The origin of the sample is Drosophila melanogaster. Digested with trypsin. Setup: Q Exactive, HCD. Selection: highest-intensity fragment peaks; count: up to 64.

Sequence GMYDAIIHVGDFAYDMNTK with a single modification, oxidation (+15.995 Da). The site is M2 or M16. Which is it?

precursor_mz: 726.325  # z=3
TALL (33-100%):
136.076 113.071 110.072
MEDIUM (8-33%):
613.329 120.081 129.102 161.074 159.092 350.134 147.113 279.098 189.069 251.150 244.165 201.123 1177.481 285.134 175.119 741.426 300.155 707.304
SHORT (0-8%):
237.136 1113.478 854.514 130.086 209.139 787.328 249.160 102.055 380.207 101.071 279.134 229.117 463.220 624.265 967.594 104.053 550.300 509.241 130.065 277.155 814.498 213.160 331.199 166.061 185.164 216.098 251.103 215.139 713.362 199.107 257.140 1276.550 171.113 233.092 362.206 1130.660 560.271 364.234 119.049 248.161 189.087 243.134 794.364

Agreement with b2+ at 189.069, y12++ at 707.304 and y10+ at 1177.481 is found for M16 but not for M2. The modification is placed on M16, which gives GMYDAIIHVGDFAYDM[Oxidation]NTK.

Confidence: firm, 99%
Peak annotations: 104.053 imm(M); 110.072 imm(H); 120.081 imm(F); 129.102 y1-H2O+; 130.086 y1-NH3+; 136.076 imm(Y); 147.113 y1+; 161.074 a2+; 189.069 b2+; 209.139 int. HV-CO; 216.098 int. NT; 237.136 int. HV; 248.161 y2+; 251.103 int. YD-CO; 251.150 int. IH; 279.098 int. YD; 300.155 int. DAI; 350.134 int. YDA; 362.206 y3+; 364.234 int. IIH; 463.220 int. YDAI; 509.241 y4+; 560.271 y5-CH4SO+; 624.265 y5+; 707.304 y12++; 787.328 y6+; 794.364 y7-CH4SO+; 1113.478 y10-CH4SO+; 1177.481 y10+; 1276.550 y11+